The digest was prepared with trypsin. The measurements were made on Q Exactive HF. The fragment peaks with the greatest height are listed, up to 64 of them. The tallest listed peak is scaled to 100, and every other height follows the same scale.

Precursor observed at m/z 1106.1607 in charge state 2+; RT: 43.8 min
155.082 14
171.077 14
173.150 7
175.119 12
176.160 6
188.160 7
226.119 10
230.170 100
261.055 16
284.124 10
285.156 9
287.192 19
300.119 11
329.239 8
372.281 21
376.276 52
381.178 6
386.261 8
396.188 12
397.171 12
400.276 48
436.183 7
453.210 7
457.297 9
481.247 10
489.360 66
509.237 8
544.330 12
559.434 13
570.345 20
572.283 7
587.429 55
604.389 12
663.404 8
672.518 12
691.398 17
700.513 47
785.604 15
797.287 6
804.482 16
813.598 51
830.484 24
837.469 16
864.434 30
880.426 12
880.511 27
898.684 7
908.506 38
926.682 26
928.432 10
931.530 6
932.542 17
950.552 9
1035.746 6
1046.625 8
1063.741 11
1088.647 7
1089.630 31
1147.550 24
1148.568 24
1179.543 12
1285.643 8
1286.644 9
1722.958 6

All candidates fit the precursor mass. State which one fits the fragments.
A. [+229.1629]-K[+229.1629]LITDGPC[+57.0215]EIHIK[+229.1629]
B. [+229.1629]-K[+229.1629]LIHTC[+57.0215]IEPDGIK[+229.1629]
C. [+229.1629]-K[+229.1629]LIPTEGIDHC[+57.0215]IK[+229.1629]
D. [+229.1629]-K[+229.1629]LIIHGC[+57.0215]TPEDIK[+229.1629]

D.

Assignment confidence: 0.99
Annotated peaks:
mz,ion
230.170,cleaved tag
489.360,y2+
587.429,b1+
376.276,y1+
813.598,b3+
700.513,b2+
926.682,b4+
830.484,y5+
785.604,a3+
559.434,a1+
672.518,a2+
604.389,y3+
1063.741,b5+
1286.644,y9+ 13C
1285.643,y9+
898.684,a4+
1722.958,b11+
1035.746,a5+
931.530,y6+